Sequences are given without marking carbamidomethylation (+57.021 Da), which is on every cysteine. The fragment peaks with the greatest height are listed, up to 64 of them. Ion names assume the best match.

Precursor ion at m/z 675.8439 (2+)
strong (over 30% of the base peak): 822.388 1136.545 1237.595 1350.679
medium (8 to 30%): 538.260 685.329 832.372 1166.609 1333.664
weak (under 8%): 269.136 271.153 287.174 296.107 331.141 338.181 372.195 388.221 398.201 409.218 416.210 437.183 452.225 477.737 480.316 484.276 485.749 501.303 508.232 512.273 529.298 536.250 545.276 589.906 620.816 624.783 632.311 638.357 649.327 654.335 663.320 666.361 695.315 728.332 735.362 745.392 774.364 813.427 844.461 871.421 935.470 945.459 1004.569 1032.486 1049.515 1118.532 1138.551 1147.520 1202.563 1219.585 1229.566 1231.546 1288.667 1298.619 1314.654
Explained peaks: 1350.679: precursor | 822.388: y6 | 1136.545: y9 | 1237.595: y10 | 685.329: y5 | 538.260: y4 | 935.470: y7 | 1049.515: y8 | 398.201: b4-H2O | 666.361: b6 | 1219.585: y10-H2O | 501.303: a5 | 529.298: b5 | 409.218: y3 | 388.221: a4 | 416.210: b4 | 1118.532: y9-H2O | 638.357: a6 | 649.327: b6-NH3 | 338.181: y2 | 452.225: internal-SNIH | 813.427: b7 | 1032.486: y8-NH3 | 512.273: b5-NH3
Peptide matches:
- ITSNIHFEAYR | 0.99
PTMs: none | Calculated monoisotopic mass: 1349.6728 Da | Intensity explained: 74% | From protein: Septin-9 (Septin9, Q80UG5) | Residues: 549-559 | Organism: Mus musculus | Observed mass: 1349.673 Da | Order taken from the database: Y10-R11

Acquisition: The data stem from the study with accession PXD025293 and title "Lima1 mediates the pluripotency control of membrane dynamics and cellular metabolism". The sample under study is from Mus musculus. Sample conditions: treatment: proximity-dependent biotinylation of Lima1 interactors; extract: anti-biotin antibody enrichment of biotinylated peptides. The protein sample was treated with trypsin for digestion. Mass spectrometer used: timsTOF Pro. These are deconvoluted peaks, so an ion of higher charge, the precursor included, can appear at its 1+ m/z.